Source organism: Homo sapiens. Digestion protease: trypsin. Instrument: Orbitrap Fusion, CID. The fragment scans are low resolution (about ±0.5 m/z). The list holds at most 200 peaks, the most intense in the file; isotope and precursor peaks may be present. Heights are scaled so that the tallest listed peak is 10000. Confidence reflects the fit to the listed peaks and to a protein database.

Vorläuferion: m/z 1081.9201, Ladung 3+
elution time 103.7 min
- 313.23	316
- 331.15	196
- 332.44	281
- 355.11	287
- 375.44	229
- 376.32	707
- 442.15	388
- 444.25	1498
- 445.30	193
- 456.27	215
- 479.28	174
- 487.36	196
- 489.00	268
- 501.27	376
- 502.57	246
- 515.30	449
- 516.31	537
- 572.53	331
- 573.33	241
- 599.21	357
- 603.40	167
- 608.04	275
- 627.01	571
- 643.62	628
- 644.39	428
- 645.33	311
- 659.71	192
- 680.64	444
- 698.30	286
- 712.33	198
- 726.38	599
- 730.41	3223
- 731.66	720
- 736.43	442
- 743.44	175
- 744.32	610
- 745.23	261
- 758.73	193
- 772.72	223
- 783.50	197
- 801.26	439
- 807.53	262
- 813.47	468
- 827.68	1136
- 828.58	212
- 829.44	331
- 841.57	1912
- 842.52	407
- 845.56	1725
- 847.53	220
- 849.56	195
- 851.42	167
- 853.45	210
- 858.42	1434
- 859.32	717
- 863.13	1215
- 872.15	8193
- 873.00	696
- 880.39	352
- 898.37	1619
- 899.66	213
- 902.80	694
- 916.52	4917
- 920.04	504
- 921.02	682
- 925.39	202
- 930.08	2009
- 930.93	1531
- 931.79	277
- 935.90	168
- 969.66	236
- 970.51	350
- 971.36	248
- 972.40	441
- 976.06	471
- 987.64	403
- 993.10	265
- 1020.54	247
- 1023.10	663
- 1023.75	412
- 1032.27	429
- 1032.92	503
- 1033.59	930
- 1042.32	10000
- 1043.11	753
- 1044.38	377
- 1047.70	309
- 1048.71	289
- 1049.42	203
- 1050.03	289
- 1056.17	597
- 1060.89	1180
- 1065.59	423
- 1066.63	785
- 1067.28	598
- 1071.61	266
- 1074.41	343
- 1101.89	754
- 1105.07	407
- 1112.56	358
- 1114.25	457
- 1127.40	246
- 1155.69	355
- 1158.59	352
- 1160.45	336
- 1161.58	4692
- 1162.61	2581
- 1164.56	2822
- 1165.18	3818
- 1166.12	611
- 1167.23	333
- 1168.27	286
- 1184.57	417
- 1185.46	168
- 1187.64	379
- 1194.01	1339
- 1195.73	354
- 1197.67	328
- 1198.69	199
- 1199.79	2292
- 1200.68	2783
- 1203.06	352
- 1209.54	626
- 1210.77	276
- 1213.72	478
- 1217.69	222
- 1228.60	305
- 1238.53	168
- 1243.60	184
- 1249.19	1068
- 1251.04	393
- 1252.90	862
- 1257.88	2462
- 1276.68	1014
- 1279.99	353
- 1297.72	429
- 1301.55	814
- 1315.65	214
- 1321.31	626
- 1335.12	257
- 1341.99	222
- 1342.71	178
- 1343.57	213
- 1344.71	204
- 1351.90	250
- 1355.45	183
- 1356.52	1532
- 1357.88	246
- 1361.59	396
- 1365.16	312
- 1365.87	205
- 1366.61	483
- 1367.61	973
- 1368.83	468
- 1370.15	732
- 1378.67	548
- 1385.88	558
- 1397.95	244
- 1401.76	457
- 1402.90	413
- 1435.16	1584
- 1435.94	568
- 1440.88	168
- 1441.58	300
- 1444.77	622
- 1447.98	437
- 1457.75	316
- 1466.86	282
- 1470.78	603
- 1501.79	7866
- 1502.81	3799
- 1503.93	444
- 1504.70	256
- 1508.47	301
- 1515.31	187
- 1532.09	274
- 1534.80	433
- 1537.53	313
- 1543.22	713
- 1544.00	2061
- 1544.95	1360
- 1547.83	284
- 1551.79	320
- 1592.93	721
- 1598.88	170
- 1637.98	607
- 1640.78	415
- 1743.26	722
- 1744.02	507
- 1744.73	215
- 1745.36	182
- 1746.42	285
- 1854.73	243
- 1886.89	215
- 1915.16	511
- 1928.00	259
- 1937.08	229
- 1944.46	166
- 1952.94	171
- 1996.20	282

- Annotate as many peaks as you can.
  376.32,y1
444.25,b2
445.30,b2 isotope
515.30,b3
726.38,b5-H2O
730.41,y4
845.56,b6
858.42,y5
859.32,y5 isotope
863.13,b12-H2O(2+)
872.15,b12(2+)
916.52,b7
930.08,y12(2+)
970.51,y6-NH3
971.36,y6-NH3 isotope
1042.32,b15(2+)
1112.56,b9
1161.58,y8
1162.61,y8 isotope
1164.56,y16(2+)
1194.01,b18(2+)
1199.79,b10
1257.88,b19(2+)
1276.68,y9
1301.55,y19(2+)
1356.52,y20-H2O(2+) or y20-NH3(2+)
1365.16,y20(2+)
1435.16,b22(2+)
1501.79,y11
1502.81,y11 isotope

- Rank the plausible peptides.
  [TMT6plex]-TIAQTTAPVSWK[TMT6plex]PQDSSEQPQEK[TMT6plex] - very strong, 99%

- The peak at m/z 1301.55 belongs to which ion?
  That's y19(2+) at m/z 1301.55, in other words the last 19 residues (TTAPVSWKPQDSSEQPQEK), charge 2+.

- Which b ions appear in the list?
  b2, b3, b6, b7, b9, b10, b12, b15, b18, b19 and b22.

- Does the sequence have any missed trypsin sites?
  Count: 0.

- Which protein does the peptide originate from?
  Supervillin (SVIL, O95425), residues 1073 to 1095.